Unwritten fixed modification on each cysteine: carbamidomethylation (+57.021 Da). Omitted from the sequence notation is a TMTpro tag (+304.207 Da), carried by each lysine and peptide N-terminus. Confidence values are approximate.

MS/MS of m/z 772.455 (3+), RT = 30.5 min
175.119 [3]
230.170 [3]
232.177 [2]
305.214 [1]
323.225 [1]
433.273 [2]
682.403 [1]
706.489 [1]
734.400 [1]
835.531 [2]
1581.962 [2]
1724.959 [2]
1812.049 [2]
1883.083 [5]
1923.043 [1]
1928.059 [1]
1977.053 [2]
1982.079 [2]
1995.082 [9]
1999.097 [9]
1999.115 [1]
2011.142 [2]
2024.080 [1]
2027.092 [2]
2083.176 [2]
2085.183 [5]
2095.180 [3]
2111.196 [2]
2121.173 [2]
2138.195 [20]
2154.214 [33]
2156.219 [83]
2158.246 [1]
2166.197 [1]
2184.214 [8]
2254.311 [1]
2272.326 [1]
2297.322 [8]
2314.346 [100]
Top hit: QATENAKEEVKR
Reliability: 90%
Modified residues: only the fixed ones | Chemical formula: C81[13C]21H174N22[15N]6O31 | Theoretical neutral mass: 2314.3426 Da | Bond coverage: 6 of 11 | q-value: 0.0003 | Precursor neutral mass: 2314.343 Da
Labelled peaks:
  175.12 y1
  706.49 y3
  835.53 y4
  1581.96 y8
  1812.05 y10
  1883.08 y11
  433.27 b1
  734.40 b4
  305.21 cleaved tag

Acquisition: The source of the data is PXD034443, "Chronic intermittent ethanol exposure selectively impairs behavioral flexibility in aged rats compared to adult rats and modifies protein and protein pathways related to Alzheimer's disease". The analysed material came from Rattus norvegicus. Sample conditions: material: hippocampus; time: aged (70 weeks old at start); tmt mix: ethanol gavage and water gavage rats; fraction: 2. Enzymatic digestion was performed using trypsin. The mass spectrometer used for acquisition was Q Exactive HF.